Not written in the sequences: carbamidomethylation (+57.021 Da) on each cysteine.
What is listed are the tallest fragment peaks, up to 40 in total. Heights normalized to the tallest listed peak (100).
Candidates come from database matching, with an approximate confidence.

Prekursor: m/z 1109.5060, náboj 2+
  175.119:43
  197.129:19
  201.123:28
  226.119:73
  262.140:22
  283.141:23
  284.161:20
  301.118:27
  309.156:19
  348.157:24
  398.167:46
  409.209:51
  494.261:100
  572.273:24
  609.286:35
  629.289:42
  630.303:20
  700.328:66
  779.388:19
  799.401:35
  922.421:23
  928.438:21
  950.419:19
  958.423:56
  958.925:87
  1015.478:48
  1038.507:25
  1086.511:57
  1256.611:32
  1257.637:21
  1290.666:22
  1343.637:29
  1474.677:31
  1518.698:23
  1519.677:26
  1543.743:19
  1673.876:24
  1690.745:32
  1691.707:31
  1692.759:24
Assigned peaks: y2 +DK = 262.14, y3 +F = 409.21, y4 +Y = 572.27, y5 +G = 629.29, y6 +A = 700.33, y7 +V = 799.40, y8 +E = 928.44, y9 +S = 1015.48, y10 +A = 1086.51, y12 +GL = 1256.61, y13 +S = 1343.64, y18^2 = 958.93, b2 +LS = 201.12, b15 = 1518.70, y18-NH3^2 = 950.42, b3-H2O = 284.16
Possible sequences:
1) LSTP[Oxidation]QGDCSGLASEVAGYFDK | 45%
Neutral mass: 2216.997 Da

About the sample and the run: Protease used: trypsin. The mass spectrometer was Q Exactive.